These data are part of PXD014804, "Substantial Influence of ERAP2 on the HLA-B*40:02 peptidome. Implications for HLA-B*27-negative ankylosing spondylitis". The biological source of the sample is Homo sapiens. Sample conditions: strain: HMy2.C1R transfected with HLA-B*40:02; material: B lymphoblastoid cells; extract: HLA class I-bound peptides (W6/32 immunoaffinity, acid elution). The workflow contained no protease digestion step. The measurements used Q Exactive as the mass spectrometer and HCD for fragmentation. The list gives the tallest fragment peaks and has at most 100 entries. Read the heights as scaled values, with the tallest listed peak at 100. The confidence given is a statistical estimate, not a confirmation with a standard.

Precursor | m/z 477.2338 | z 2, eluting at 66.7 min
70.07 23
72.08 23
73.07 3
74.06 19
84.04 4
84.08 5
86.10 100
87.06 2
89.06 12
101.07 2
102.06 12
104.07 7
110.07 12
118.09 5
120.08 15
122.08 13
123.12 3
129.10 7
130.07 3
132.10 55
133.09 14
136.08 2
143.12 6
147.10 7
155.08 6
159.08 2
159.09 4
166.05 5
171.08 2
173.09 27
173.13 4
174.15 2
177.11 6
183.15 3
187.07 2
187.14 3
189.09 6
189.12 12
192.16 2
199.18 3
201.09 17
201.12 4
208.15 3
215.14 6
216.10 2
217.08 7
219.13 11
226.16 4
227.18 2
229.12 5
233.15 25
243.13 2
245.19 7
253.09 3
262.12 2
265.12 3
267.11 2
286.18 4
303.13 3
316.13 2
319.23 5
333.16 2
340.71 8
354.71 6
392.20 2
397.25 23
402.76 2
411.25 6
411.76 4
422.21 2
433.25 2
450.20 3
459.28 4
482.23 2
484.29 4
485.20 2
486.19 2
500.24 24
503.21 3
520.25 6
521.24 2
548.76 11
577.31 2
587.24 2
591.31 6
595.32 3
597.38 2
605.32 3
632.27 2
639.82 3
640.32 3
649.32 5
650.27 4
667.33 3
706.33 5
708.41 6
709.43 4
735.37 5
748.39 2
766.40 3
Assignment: AESTNFATL
Confidence: secure, 98%
Chemical formula: C41H64N10O16
Monoisotopic mass: 952.4502 Da
Precursor mass error: +3.0 ppm
Protein's organism: Homo sapiens
Measured neutral mass: 952.453 Da
Residues the ladder does not order: A1-E2, S3-N5
Peak assignments:
y1+ +L 132.10
y2+ +T 233.15
b2+ +AE 201.09
b5+ +STN 503.21
b6+ +F 650.27
y2-H2O+ 215.14
y3-H2O+ 286.18
y4-H2O+ 433.25
y6-NH3+ 649.32
y7-H2O+ 735.37
b6-H2O+ 632.27
a2+ 173.09
internal-STN 303.13
internal-NFA 333.16
internal-STNF 450.20
imm T 74.06
imm E-H2O 84.04
imm L/I 86.10
imm N 87.06
imm E 102.06
imm F 120.08